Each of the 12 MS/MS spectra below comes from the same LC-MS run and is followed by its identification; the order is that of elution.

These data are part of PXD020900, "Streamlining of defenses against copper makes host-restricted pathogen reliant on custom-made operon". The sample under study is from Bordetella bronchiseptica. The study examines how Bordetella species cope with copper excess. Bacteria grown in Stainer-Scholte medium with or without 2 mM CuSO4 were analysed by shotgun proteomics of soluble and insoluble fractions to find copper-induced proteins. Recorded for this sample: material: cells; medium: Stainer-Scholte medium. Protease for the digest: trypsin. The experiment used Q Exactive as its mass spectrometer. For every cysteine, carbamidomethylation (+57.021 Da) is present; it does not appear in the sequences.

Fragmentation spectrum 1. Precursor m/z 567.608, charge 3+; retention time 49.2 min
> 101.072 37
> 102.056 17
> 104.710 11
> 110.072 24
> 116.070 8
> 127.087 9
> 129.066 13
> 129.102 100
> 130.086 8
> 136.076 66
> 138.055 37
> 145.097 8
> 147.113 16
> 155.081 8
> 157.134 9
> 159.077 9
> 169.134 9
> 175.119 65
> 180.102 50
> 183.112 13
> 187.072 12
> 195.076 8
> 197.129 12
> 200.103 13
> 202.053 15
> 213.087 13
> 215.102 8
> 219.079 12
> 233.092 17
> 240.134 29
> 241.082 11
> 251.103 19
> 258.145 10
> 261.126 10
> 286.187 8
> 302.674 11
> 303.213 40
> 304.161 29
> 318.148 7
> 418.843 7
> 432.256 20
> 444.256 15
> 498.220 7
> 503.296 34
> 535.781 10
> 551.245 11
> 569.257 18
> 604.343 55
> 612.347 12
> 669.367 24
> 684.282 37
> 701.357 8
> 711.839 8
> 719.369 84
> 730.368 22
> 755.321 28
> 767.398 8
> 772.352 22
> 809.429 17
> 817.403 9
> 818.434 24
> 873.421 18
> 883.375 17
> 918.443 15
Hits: {"(-17.03)-QEEKADAQVDTAEKR": "99%"}
Mods: cyclisation to pyroglutamate on the N-terminus | Matched intensity: 41% | Bonds covered: 12 of 14
Assignments: 101.072 -> Q immonium, 102.056 -> E immonium, 175.119 -> y1, 213.087 -> a2, 241.082 -> b2, 286.187 -> y2-17, 302.674 -> y5(2+), 303.213 -> y2, 432.256 -> y3, 498.220 -> b4, 503.296 -> y4, 551.245 -> b5-18, 569.257 -> b5, 604.343 -> y5, 684.282 -> b6, 701.357 -> y6-18, 719.369 -> y6, 755.321 -> b7, 818.434 -> y7, 883.375 -> b8

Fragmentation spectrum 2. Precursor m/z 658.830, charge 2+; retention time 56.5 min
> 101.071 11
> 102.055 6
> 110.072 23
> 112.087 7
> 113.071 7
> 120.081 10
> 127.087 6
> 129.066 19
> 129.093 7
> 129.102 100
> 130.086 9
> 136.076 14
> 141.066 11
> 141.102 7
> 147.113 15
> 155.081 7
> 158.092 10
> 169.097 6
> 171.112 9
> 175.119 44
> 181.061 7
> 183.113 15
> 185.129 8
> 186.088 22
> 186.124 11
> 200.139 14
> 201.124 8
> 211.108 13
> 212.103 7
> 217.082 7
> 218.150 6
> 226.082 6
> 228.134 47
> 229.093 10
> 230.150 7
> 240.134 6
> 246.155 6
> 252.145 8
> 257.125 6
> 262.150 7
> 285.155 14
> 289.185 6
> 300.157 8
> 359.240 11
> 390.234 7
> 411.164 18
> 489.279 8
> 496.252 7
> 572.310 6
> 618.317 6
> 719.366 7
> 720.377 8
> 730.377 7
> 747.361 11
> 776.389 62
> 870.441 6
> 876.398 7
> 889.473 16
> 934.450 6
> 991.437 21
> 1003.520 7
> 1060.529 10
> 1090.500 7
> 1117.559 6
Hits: {"AGAGGNIGTEQVSR": "99%"}
Mods: none | Matched intensity: 36% | Bonds covered: 11 of 13
Assignments: 101.071 -> a2, 102.055 -> E immonium, 112.087 -> R-17 immonium, 129.066 -> b2, 158.092 -> y1-17, 175.119 -> y1, 186.088 -> internal GAG, 229.093 -> internal GGN, 257.125 -> b4, 262.150 -> y2, 285.155 -> internal GNI, 411.164 -> b6-17, 489.279 -> y4, 618.317 -> y5, 719.366 -> y6, 776.389 -> y7, 889.473 -> y8, 1003.520 -> y9, 1060.529 -> y10, 1117.559 -> y11

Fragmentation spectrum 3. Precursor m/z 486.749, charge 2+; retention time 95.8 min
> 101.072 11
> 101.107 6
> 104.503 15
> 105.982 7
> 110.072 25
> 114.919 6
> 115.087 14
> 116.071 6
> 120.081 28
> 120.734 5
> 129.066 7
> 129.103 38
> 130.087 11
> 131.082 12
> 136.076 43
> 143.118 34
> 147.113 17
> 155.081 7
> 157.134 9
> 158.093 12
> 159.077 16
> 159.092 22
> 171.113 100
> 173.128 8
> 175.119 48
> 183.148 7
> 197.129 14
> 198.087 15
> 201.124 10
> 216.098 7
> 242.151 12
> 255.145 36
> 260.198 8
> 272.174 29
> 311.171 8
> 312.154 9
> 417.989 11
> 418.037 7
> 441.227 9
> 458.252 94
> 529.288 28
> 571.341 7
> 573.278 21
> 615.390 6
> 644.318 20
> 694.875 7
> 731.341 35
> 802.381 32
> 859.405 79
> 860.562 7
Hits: {"LGASADWPR": "99%"}
Mods: none | Matched intensity: 64% | Bonds covered: 8 of 8
Assignments: 101.072 -> internal GA-28, 129.066 -> internal GA, 131.082 -> internal AS-28, 143.118 -> a2, 158.093 -> y1-17, 159.077 -> internal AS, 159.092 -> W immonium, 171.113 -> b2, 175.119 -> y1, 198.087 -> internal GAS-18, 216.098 -> internal GAS, 242.151 -> b3, 255.145 -> y2-17, 272.174 -> y2, 311.171 -> b4-18, 441.227 -> y3-17, 458.252 -> y3, 573.278 -> y4, 644.318 -> y5, 731.341 -> y6, 802.381 -> y7, 859.405 -> y8

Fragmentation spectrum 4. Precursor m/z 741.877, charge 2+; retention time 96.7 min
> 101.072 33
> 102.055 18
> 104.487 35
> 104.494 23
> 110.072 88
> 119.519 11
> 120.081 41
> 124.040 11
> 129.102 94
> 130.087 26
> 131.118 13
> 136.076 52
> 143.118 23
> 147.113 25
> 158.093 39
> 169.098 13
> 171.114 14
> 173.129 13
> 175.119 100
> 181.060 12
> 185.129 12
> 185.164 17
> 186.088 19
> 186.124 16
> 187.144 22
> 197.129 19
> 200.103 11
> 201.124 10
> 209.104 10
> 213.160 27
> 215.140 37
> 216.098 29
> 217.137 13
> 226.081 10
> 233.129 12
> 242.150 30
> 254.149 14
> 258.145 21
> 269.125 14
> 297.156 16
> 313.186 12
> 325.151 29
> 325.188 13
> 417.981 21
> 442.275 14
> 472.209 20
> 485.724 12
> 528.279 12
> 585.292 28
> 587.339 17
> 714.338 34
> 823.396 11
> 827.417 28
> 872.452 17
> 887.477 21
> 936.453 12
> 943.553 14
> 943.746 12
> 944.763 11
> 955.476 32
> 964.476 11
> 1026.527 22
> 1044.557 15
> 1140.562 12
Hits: {"AGLTNAQIELCHR": "99%"}
Mods: only the fixed ones | Matched intensity: 35% | Bonds covered: 9 of 12
Assignments: 101.072 -> a2, 102.055 -> E immonium, 110.072 -> H immonium, 158.093 -> y1-17, 175.119 -> y1, 242.150 -> b3, 313.186 -> internal AQI, 325.188 -> b4-18, 472.209 -> y3, 528.279 -> b6, 585.292 -> y4, 714.338 -> y5, 827.417 -> y6, 955.476 -> y7, 1026.527 -> y8, 1140.562 -> y9

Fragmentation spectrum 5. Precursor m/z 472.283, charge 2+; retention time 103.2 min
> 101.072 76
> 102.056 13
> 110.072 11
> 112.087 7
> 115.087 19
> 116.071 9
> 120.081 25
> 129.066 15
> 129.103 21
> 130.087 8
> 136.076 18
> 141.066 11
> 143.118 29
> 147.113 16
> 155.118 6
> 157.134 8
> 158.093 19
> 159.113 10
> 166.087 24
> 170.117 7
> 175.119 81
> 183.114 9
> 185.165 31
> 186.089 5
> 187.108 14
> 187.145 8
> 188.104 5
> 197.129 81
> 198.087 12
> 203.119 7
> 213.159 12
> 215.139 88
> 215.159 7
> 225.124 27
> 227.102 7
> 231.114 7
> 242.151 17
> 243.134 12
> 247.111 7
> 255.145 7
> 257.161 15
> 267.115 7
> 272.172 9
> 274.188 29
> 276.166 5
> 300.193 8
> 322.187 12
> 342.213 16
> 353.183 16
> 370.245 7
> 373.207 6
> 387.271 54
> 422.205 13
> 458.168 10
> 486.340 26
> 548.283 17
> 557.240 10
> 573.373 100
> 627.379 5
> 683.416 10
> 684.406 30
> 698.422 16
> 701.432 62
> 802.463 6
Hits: {"ELQSVLVR": "99%"}
Mods: none | Matched intensity: 61% | Bonds covered: 6 of 7
Assignments: 101.072 -> Q immonium, 102.056 -> a1, 112.087 -> R-17 immonium, 158.093 -> y1-17, 159.113 -> internal SV-28, 175.119 -> y1, 185.165 -> internal VL-28, 187.108 -> internal SV, 213.159 -> internal VL, 215.139 -> a2, 225.124 -> b2-18, 242.151 -> internal LQ, 243.134 -> b2, 257.161 -> y2-17, 274.188 -> y2, 300.193 -> internal SVL, 342.213 -> y6-18(2+), 353.183 -> b3-18, 370.245 -> y3-17, 387.271 -> y3, 486.340 -> y4, 573.373 -> y5, 683.416 -> y6-18, 684.406 -> y6-17, 701.432 -> y6

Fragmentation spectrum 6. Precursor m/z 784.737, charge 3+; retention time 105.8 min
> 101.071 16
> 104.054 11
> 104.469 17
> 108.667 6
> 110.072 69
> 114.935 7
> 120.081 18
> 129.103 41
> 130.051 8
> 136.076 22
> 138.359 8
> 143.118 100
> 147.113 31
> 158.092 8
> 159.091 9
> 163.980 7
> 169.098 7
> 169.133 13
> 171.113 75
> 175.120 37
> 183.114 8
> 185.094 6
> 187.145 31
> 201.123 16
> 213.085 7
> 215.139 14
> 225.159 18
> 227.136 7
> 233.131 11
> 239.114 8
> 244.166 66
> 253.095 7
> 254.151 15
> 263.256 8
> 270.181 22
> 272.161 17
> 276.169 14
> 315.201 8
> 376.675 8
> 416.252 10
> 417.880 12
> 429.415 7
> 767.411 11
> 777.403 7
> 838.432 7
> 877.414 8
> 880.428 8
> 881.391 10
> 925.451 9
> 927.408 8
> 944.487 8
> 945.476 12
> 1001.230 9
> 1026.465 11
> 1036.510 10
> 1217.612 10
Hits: {"VAVVTHDDAQVLEHAHVDTAPK": "90%"}
Mods: none | Matched intensity: 55% | Bonds covered: 10 of 21
Assignments: 101.071 -> Q immonium, 110.072 -> H immonium, 129.103 -> y1-18, 143.118 -> a2, 147.113 -> y1, 169.098 -> internal AP, 171.113 -> b2, 183.114 -> internal VT-18, 201.123 -> internal VT, 227.136 -> y2-17, 239.114 -> internal TH, 244.166 -> y2, 253.095 -> internal HD, 270.181 -> b3, 315.201 -> y3, 416.252 -> y4, 767.411 -> y7, 838.432 -> y8, 1036.510 -> b10, 1217.612 -> y11

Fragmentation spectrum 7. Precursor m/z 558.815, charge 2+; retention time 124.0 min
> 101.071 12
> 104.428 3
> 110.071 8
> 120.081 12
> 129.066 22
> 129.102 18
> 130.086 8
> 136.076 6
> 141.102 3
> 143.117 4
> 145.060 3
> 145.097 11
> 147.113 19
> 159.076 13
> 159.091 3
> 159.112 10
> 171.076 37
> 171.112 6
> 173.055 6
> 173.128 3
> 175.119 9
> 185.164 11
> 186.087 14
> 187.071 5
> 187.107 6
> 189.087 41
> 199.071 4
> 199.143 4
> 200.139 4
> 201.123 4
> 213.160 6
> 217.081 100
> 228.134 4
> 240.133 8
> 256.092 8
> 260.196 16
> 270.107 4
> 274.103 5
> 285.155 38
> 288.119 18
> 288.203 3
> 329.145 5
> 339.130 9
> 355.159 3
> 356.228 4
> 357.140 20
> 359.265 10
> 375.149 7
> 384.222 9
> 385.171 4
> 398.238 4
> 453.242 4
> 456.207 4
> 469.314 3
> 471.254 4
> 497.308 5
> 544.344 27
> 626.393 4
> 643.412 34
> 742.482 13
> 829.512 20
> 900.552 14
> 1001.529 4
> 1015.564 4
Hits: {"TDASVVGQVLK": "99%"}
Mods: none | Matched intensity: 73% | Bonds covered: 8 of 10
Assignments: 101.071 -> Q immonium, 129.102 -> y1-18, 130.086 -> y1-17, 147.113 -> y1, 159.076 -> internal AS, 159.112 -> internal SV-28, 185.164 -> internal VL-28, 186.087 -> internal GQ, 187.071 -> internal DA, 187.107 -> internal SV, 189.087 -> a2, 199.071 -> b2-18, 199.143 -> internal VV, 200.139 -> internal QV-28, 213.160 -> internal VL, 217.081 -> b2, 228.134 -> internal QV, 256.092 -> internal DAS-18, 260.196 -> y2, 270.107 -> b3-18, 274.103 -> internal DAS, 285.155 -> internal VGQ, 288.119 -> b3, 357.140 -> b4-18, 359.265 -> y3, 375.149 -> b4, 384.222 -> internal VVGQ, 398.238 -> internal GQVL, 456.207 -> b5-18, 469.314 -> y4-18, 544.344 -> y5, 643.412 -> y6, 742.482 -> y7, 829.512 -> y8, 900.552 -> y9

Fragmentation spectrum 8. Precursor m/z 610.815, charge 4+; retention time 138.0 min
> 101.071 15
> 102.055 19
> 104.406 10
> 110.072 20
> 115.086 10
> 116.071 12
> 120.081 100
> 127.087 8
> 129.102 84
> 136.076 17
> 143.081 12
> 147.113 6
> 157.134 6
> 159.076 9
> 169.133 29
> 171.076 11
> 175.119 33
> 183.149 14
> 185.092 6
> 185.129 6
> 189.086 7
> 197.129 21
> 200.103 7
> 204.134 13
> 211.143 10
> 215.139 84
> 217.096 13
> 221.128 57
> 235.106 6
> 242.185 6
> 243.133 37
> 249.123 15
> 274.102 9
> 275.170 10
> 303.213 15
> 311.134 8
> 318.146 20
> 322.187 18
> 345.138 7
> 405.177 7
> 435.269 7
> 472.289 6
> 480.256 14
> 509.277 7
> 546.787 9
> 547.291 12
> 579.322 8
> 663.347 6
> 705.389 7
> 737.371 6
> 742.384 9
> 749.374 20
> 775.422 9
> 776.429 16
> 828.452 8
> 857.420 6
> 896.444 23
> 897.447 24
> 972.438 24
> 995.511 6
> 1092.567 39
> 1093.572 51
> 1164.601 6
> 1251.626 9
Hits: {"ALHILNSGPPDVM(+15.99)NHNLETVPR": "90%"}
Mods: oxidation on M13 | Matched intensity: 11% | Bonds covered: 7 of 21
Assignments: 102.055 -> E immonium, 110.072 -> H immonium, 157.134 -> a2, 175.119 -> y1, 185.129 -> b2, 322.187 -> b3, 435.269 -> b4, 472.289 -> y4, 663.347 -> y11(2+), 828.452 -> y7
Apparently also in the isolation window: LESTFSAPVFSTEEKR [z=3] - 243.133 -> b2, 303.213 -> y2, 749.374 -> y6, 896.444 -> y7, 995.511 -> y8, 1092.567 -> y9

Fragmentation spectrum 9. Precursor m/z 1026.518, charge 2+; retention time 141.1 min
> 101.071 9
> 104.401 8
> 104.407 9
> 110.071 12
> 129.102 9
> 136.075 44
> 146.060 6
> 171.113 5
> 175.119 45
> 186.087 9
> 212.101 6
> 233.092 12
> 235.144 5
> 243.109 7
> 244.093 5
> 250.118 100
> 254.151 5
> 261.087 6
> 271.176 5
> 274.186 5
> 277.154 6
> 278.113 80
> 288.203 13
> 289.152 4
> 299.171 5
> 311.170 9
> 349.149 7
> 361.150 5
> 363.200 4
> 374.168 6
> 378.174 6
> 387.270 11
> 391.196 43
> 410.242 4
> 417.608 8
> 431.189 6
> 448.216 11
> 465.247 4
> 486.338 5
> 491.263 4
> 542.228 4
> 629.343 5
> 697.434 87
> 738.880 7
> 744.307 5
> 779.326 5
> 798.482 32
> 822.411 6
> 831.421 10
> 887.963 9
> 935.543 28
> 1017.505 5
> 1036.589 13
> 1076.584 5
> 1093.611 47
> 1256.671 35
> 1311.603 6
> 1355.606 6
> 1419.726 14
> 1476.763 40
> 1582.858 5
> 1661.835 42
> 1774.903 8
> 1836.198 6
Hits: {"NYIGQGYYGTHTPNVVLR": "99%"}
Mods: none | Matched intensity: 87% | Bonds covered: 15 of 17
Assignments: 101.071 -> Q immonium, 110.071 -> H immonium, 136.075 -> Y immonium, 171.113 -> internal IG, 175.119 -> y1, 186.087 -> internal GQ, 212.101 -> internal PN, 243.109 -> internal GQG, 250.118 -> a2, 261.087 -> b2-17, 271.176 -> y2-17, 277.154 -> internal YI, 278.113 -> b2, 288.203 -> y2, 299.171 -> internal IGQ, 311.170 -> internal PNV, 349.149 -> internal QGY, 363.200 -> a3, 374.168 -> b3-17, 387.270 -> y3, 391.196 -> b3, 431.189 -> b4-17, 448.216 -> b4, 486.338 -> y4, 697.434 -> y6, 738.880 -> y13(2+), 779.326 -> b7-17, 798.482 -> y7, 822.411 -> y15-18(2+), 831.421 -> y15(2+), 887.963 -> y16(2+), 935.543 -> y8, 1017.505 -> prec-18(2+), 1036.589 -> y9, 1076.584 -> y10-17, 1093.611 -> y10, 1256.671 -> y11, 1355.606 -> b12, 1419.726 -> y12, 1476.763 -> y13, 1661.835 -> y15, 1774.903 -> y16

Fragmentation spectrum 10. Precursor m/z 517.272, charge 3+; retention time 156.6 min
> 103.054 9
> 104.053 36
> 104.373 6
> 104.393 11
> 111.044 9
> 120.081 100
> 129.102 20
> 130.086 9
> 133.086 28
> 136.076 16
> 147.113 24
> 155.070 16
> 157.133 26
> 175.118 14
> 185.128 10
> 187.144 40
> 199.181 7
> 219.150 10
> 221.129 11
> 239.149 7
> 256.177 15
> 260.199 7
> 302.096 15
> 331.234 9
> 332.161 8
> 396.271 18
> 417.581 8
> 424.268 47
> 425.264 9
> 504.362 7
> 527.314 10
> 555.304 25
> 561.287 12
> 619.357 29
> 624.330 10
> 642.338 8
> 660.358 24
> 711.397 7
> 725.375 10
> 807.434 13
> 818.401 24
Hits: {"RVPAMSTFVDDALK": "99%"}
Mods: none | Matched intensity: 63% | Bonds covered: 10 of 13
Assignments: 104.053 -> M immonium, 120.081 -> b2-17(2+), 129.102 -> y1-18, 130.086 -> y1-17, 147.113 -> y1, 157.133 -> internal AL-28, 185.128 -> internal AL, 239.149 -> b2-17, 256.177 -> b2, 260.199 -> y2, 302.096 -> internal DDA, 331.234 -> y3, 396.271 -> a4, 424.268 -> b4, 527.314 -> a5, 555.304 -> b5, 561.287 -> y5, 624.330 -> b6-18, 642.338 -> b6, 660.358 -> y6, 725.375 -> b7-18, 807.434 -> y7

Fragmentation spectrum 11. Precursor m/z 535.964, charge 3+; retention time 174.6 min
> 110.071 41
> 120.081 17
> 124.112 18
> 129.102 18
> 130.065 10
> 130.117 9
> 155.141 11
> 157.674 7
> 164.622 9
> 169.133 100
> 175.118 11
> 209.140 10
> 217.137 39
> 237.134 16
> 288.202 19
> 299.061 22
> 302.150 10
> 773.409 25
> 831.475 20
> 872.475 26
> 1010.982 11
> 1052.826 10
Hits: {"LMGVPVHVNIEEIR": "90%"}
Mods: none | Matched intensity: 37% | Bonds covered: 5 of 13
Assignments: 110.071 -> H immonium, 175.118 -> y1, 217.137 -> a2, 288.202 -> y2, 302.150 -> b3, 773.409 -> y6, 872.475 -> y7

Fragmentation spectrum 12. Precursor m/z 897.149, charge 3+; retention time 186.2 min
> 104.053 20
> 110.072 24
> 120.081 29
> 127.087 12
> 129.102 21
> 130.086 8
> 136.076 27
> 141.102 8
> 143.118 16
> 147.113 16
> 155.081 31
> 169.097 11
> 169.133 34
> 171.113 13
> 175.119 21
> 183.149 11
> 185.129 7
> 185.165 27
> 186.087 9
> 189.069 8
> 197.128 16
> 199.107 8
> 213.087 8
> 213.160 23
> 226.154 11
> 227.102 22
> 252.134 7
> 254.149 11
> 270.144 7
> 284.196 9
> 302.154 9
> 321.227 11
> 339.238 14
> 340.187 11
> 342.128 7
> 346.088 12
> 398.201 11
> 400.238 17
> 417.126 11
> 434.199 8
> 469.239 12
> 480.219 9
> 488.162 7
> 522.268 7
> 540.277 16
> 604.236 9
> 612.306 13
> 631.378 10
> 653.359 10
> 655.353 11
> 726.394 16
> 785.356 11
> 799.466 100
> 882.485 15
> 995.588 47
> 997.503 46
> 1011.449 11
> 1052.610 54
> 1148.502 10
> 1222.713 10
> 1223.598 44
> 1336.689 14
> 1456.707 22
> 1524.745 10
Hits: {"LVAYAHAGVDPEIMGIGPVPATQAALK": "99%"}
Mods: none | Matched intensity: 79% | Bonds covered: 15 of 26
Assignments: 104.053 -> M immonium, 110.072 -> H immonium, 127.087 -> internal GP-28, 129.102 -> y1-18, 130.086 -> y1-17, 136.076 -> Y immonium, 141.102 -> internal PA-28, 143.118 -> internal VA-28, 147.113 -> y1, 155.081 -> internal GP, 169.097 -> internal PA, 169.133 -> internal PV-28, 171.113 -> internal VA, 185.129 -> internal AL, 185.165 -> a2, 189.069 -> internal MG, 197.128 -> internal PV, 199.107 -> internal PE-28, 213.087 -> internal DP, 213.160 -> b2, 227.102 -> internal PE, 252.134 -> internal PAT-18, 254.149 -> internal GPV, 270.144 -> internal PAT, 284.196 -> b3, 302.154 -> internal IMG, 340.187 -> internal PEI, 342.128 -> internal DPE, 398.201 -> internal PATQ, 400.238 -> y8(2+), 469.239 -> internal PATQA, 540.277 -> internal PATQAA, 612.306 -> b12(2+), 631.378 -> y6, 655.353 -> b6, 726.394 -> b7, 799.466 -> y8, 882.485 -> b9, 995.588 -> y10, 997.503 -> b10, 1052.610 -> y11, 1222.713 -> y13, 1223.598 -> b12, 1336.689 -> b13, 1524.745 -> b15